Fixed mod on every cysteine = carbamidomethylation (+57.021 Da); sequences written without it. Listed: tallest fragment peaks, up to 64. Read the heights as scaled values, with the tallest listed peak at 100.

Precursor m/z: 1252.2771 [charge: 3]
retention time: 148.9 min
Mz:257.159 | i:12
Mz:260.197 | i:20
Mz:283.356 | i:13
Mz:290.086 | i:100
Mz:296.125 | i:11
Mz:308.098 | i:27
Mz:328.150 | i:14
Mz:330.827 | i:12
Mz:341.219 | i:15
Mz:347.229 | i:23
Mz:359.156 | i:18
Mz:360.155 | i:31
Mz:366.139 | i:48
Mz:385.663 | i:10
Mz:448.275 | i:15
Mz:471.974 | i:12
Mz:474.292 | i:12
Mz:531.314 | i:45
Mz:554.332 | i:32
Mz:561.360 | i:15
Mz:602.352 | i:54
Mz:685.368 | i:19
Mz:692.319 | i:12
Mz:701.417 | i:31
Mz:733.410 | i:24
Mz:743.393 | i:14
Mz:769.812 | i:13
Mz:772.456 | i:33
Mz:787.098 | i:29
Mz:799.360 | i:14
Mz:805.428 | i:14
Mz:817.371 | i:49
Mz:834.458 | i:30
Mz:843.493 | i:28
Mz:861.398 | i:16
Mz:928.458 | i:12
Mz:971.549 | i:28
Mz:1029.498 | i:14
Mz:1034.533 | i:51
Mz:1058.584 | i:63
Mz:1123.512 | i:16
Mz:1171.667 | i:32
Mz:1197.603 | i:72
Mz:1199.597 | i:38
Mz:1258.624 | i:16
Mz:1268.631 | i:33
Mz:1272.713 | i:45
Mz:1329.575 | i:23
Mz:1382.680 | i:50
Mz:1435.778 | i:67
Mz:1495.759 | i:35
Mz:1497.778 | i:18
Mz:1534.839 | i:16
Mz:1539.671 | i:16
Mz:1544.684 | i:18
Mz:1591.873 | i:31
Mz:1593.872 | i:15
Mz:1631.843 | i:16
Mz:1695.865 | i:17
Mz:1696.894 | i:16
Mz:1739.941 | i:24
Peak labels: 1435.778 -> y14 | 1058.584 -> y11 | 602.352 -> y6 | 817.371 -> b8 | 531.314 -> y5 | 1272.713 -> y13 | 772.456 -> y8 | 1171.667 -> y12 | 701.417 -> y7 | 360.155 -> int(DPF) | 1591.873 -> y16 | 971.549 -> y10 | 843.493 -> y9 | 260.197 -> y2 | 359.156 -> b4 | 1534.839 -> y15 | 1539.671 -> b15-H2O | 799.360 -> b8-H2O | 474.292 -> y4
Candidates:
#1 ATADPFDVSAFNASYSDSGLFGVYTISQAAVAGDVIK (prob. 90%)
Chemical formula: C169H252N40O57; Theoretical neutral mass: 3753.8050 Da; Mass error: +1.2 ppm; Intensity explained: 38%

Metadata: The sample originates from Dicentrarchus labrax. Protein digestion was performed with trypsin. Measured on Q Exactive.